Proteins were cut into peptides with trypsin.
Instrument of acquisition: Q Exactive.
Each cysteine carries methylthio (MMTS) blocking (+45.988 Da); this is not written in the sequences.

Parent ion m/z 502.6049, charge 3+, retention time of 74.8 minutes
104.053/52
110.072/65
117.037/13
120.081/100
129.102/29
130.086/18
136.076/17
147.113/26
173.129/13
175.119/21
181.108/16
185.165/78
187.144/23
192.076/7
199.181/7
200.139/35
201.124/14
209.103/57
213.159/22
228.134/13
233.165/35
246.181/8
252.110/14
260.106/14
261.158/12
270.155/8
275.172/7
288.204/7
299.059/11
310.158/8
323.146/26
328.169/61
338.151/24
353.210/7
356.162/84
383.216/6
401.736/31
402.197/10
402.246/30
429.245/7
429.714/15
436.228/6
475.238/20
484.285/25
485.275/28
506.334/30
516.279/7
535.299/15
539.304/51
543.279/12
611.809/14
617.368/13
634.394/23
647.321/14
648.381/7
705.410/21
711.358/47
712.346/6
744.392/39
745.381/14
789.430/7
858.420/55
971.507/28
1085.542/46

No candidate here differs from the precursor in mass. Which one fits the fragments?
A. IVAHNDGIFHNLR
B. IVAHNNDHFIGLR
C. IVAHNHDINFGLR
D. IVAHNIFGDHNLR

Option D: IVAHNIFGDHNLR. The b and y ion matches total 12 for A, 9 for B, 9 for C and 16 for D.

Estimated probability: 99%
Peak labels:
| m/z | ion |
|---|---|
| 120.081 | Imm-F |
| 185.165 | a(2) |
| 110.072 | Imm-H |
| 209.103 | int. AH |
| 858.420 | y(7) |
| 539.304 | y(4) |
| 711.358 | y(6) |
| 1085.542 | y(9) |
| 233.165 | int. IF-CO |
| 200.139 | int. NI-CO |
| 402.246 | y(3) |
| 971.507 | y(8) |
| 323.146 | int. AHN |
| 213.159 | b(2) |
| 175.119 | y(1) |
| 181.108 | int. AH-CO |
| 535.299 | b(5) |
| 429.714 | y(7)^2 |
| 252.110 | int. HN |
| 611.809 | y(10)^2 |
| 647.321 | y(11)^2 |
| 228.134 | int. NI |
| 543.279 | y(9)^2 |
| 261.158 | int. IF |
| 270.155 | y(4)^2 |
| 288.204 | y(2) |
| 648.381 | b(6) |
| 436.228 | int. AHNI |